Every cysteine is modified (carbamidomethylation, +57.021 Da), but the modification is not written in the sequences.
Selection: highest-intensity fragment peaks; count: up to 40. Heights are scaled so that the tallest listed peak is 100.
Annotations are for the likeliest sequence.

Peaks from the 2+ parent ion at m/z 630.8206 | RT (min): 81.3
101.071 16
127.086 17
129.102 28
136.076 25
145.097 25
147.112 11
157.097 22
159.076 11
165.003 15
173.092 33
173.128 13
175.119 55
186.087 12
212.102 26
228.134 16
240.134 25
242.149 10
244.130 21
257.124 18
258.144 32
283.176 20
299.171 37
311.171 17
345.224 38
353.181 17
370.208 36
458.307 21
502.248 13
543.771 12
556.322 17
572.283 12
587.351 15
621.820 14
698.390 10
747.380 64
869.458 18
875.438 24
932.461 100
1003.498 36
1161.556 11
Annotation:
| m/z | ion |
|---|---|
| 175.119 | y1 |
| 345.224 | y3 |
| 458.307 | y4 |
| 587.351 | y5 |
| 747.380 | y6 |
| 875.438 | y7 |
| 932.461 | y8 |
| 1003.498 | y9 |
| 502.248 | y9^2 |
| 1161.556 | y11 |
| 157.097 | b2 |
| 258.144 | b3 |
| 543.771 | y10-H2O^2 |
| 572.283 | y11-H2O^2 |
| 240.134 | b3-H2O |
| 311.171 | b4-H2O |
| 129.102 | a2 |
| 621.820 | prec-H2O^2 |
| 145.097 | int(TA-CO) |
| 159.076 | int(GT) |
| 173.092 | int(TA) |
| 186.087 | int(GQ) |
| 257.124 | int(AGQ) |
| 101.071 | Imm-Q |
Best candidate: VGTAGQCELGIR
Probability correct: 99%
Formula: C51H89N17O18S; Intensity explained: 68%; Bond coverage: 10 of 11; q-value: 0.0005; Residues whose order the peaks leave open: G10-I11

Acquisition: The sample is from Phormidium sp. OSCR. Experimental condition: material: cell pellet; treatment: 13C-bicarbonate (2% 13C); setting: stirred photobioreactor, 16:8 h light:dark. Peptides were generated by digestion with trypsin. Spectra were recorded on Q Exactive using HCD fragmentation.